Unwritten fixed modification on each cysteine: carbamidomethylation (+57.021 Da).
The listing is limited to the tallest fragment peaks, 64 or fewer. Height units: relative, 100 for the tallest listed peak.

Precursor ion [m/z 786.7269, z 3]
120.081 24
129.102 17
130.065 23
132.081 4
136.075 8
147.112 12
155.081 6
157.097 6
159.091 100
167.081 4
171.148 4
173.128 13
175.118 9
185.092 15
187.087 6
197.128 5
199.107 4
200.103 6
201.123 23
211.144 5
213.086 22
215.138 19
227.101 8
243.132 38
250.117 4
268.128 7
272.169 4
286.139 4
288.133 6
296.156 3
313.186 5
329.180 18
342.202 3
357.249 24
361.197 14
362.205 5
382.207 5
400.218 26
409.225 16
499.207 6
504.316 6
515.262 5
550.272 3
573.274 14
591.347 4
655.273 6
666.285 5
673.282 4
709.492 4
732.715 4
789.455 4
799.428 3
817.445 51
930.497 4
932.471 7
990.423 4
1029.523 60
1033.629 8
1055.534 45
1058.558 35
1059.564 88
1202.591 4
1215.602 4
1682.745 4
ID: LEVTWQTPSTWPDPESFPLK (almost certain, 99%)
Modifications: none | Molecular formula: C111H160N24O33 | Calculated monoisotopic mass: 2357.1580 Da | Precursor mass error: +0.4 ppm | Matched intensity: 60% | Bond coverage: 10 of 19 | Taxon: Homo sapiens | Stretches of unproven order: L1-E2, T4-T10, P14-E15, P18-L19
What each peak is: 120.08: Imm-F, 129.10: y(1)-H2O, 147.11: y(1), 157.10: PS-CO internal, 159.09: Imm-W, 167.08: PS-H2O internal, 173.13: VT-CO internal, 185.09: PS internal, 199.11: TP internal, 201.12: VT internal, 211.14: PL internal, 213.09: PD internal, 215.14: a(2), 227.10: PE internal, 243.13: b(2), 268.13: TPS-H2O internal, 286.14: TPS internal, 288.13: TW internal, 342.20: b(3), 357.25: y(3), 400.22: y(7)-H2O 2+, 409.23: y(7) 2+, 504.32: y(4), 515.26: y(9) 2+, 591.35: y(5), 673.28: PDPESF internal, 799.43: y(7)-H2O, 817.45: y(7), 932.47: y(8), 1029.52: y(9), 1215.60: y(10)

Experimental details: The sample was prepared from Homo sapiens. Conditions of this sample: material: urine; clinical group: healthy; extract: protein fraction (ultrafiltration retentate, digested); fraction: fraction 3-5; method: LC-MS/MS, Q Exactive. The spectra were recorded with HCD fragmentation.